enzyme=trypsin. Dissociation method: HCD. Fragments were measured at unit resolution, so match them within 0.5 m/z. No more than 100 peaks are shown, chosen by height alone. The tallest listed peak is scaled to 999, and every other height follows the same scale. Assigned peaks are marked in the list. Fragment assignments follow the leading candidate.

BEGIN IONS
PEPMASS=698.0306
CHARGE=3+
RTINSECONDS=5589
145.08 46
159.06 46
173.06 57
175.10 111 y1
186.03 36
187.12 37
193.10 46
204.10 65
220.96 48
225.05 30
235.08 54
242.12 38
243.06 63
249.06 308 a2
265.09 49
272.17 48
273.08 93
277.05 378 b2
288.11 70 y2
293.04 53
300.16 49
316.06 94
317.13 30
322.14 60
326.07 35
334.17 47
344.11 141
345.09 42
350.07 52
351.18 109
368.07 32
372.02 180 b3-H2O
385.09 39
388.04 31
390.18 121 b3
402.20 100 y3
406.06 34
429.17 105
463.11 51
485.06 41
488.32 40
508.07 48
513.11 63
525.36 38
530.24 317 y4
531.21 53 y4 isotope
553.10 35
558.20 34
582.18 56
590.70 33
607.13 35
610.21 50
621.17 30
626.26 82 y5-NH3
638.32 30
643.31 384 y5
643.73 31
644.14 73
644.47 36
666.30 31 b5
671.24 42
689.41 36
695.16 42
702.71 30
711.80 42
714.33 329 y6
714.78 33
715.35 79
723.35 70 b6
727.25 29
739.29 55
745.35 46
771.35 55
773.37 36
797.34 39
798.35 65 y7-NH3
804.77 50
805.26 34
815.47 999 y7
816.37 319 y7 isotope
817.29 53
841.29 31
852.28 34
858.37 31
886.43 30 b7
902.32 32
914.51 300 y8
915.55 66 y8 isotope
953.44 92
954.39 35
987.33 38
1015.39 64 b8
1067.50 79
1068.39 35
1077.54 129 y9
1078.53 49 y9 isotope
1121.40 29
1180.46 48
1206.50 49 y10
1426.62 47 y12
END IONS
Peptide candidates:
1) FELYLGYEYVTALQNLR [99%]
PTMs: none; Calculated monoisotopic mass: 2091.0677 Da; Precursor mass error: +1.1 ppm; Bonds covered: 14 of 16; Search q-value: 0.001; Measured neutral mass: 2091.070 Da; Termini: one end was not made by the enzyme; Order not shown by the fragments: F1-E2, Y4-L5